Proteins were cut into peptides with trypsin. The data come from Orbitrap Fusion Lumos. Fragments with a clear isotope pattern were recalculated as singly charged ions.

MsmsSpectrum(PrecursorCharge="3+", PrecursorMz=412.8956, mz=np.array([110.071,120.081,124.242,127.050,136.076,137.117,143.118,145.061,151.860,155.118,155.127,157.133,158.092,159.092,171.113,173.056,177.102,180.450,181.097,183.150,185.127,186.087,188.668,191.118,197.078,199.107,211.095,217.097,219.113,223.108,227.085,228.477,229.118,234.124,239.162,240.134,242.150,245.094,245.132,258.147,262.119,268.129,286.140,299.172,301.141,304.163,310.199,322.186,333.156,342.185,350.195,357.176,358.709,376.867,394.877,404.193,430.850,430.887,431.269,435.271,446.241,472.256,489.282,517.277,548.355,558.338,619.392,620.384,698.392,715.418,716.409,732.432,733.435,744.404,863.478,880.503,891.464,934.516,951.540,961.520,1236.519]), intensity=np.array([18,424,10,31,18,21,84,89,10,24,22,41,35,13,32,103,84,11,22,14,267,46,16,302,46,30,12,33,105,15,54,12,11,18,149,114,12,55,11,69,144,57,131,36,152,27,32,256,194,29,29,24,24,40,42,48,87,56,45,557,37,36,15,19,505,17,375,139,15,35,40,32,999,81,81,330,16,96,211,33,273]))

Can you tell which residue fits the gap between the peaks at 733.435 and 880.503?
The observed gap, 147.068, agrees with the residue mass of phenylalanine (F), 147.068.

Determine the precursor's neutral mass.
Neutral mass: 1235.665 Da; formula: (m/z − 1.00728) × 3.

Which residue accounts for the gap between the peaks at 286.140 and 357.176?
A residue mass of 71.037, that of alanine (A), matches the observed gap of 71.036.

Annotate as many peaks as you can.
y1 185.127 | y2 322.186 | y3 435.271 | y4 548.355 | y5 619.392 | y5 2+ 310.199 | y6 733.435 | y7 880.503 | y8 951.540 | b2 173.056 | b3 286.140 | b4 357.176 | y6-NH3 716.409 | y6-NH3 2+ 358.709 | y7-NH3 863.478 | y8-NH3 934.516 | b3-H2O 268.129 | a2 145.061 | a3 258.147 | int(GL-CO) 143.118 | int(NA-CO) 158.092 | int(GL) 171.113 | int(NA) 186.087 | int(AF-CO) 191.118 | int(AF) 219.113 | int(FN-CO) 234.124 | int(GLA) 242.150 | int(FN) 262.119 | int(NAL) 299.172 | int(AFN) 333.156 | int(AFNA) 404.193 | int(LAFN) 446.241 | immonium H 110.071 | immonium F 120.081

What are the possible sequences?
DGLAFNALIHR(+10)
Estimated confidence: very high, 99%